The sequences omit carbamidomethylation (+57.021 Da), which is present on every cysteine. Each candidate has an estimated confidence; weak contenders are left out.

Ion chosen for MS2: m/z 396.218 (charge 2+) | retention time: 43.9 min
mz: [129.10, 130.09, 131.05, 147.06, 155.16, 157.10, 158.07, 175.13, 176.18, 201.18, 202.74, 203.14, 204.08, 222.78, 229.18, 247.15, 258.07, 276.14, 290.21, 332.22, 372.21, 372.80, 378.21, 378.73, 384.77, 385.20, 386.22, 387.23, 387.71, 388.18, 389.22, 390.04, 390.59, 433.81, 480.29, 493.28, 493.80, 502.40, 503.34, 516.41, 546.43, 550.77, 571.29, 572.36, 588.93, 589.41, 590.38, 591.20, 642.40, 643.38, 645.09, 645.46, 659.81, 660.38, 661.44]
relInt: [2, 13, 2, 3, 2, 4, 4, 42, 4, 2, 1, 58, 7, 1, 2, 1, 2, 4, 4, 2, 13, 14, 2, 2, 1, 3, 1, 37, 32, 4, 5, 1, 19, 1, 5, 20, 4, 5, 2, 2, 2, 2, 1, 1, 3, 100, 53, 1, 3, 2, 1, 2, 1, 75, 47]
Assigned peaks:
m/z 147.06: y1
m/z 589.41: y5
m/z 660.38: y6
m/z 203.14: b2
m/z 645.46: b6
m/z 130.09: y1-NH3
m/z 258.07: y2-H2O
m/z 642.40: y6-H2O
m/z 175.13: a2
m/z 389.22: a4
m/z 387.23: precursor-H2O^2
Candidate peptides:
1) MATIVEK: moderate, 70%
2) MATVIEK: very low, 10%
3) other: very low, 20%
Measured neutral mass: 790.421 Da

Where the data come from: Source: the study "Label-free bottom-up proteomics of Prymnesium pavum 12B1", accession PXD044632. Species sampled: Prymnesium parvum. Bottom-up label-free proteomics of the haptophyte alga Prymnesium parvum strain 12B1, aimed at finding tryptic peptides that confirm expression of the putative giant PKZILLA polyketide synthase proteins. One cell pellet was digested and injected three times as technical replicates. Digestion was done with trypsin. Which instrument and fragmentation? Orbitrap Fusion and CID. Fragment m/z values are accurate only to about 0.5.